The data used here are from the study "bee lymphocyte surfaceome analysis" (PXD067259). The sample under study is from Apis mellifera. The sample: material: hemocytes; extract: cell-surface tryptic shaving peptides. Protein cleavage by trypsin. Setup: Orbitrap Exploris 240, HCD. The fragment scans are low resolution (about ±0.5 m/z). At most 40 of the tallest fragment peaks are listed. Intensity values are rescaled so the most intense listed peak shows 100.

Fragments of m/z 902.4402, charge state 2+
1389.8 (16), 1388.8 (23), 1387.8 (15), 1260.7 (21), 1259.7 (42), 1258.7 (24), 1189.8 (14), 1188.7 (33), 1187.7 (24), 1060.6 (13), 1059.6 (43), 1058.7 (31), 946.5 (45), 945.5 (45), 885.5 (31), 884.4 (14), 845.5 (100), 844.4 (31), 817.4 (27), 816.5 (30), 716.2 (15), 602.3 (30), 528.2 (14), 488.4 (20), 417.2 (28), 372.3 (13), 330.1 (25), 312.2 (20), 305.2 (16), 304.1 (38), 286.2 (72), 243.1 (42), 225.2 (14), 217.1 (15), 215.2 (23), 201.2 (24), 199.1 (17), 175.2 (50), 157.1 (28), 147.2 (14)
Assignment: SSELEAEIETLNANQR
Reliability: 99%
Other possibilities: none
Modified residues: none | Theoretical neutral mass: 1802.8646 Da | Precursor mass error: +0.7 ppm | Intensity explained: 41% | Species: Apis mellifera | Observed mass: 1802.866 Da | Residues the ladder does not order: S1-E3, L4-E5, T10-L11, A13-Q15
Fragment assignments:
1389.8 (16) unassigned, 1388.8 (23) unassigned, 1387.8 (15) y12 or b13, 1260.7 (21) unassigned, 1259.7 (42) unassigned, 1258.7 (24) y11, 1189.8 (14) unassigned, 1188.7 (33) unassigned, 1187.7 (24) y10, 1060.6 (13) unassigned, 1059.6 (43) unassigned, 1058.7 (31) y9, 946.5 (45) unassigned, 945.5 (45) y8, 885.5 (31) unassigned, 884.4 (14) unassigned, 845.5 (100) unassigned, 844.4 (31) unassigned, 817.4 (27) unassigned, 816.5 (30) y7, 716.2 (15) unassigned, 602.3 (30) y5, 528.2 (14) b5-18, 488.4 (20) y4, 417.2 (28) b4 or y3, 372.3 (13) unassigned, 330.1 (25) unassigned, 312.2 (20) unassigned, 305.2 (16) unassigned, 304.1 (38) b3, 286.2 (72) b3-18 or y2-17, 243.1 (42) unassigned, 225.2 (14) unassigned, 217.1 (15) unassigned, 215.2 (23) unassigned, 201.2 (24) unassigned, 199.1 (17) unassigned, 175.2 (50) y1, 157.1 (28) b2-18, 147.2 (14) a2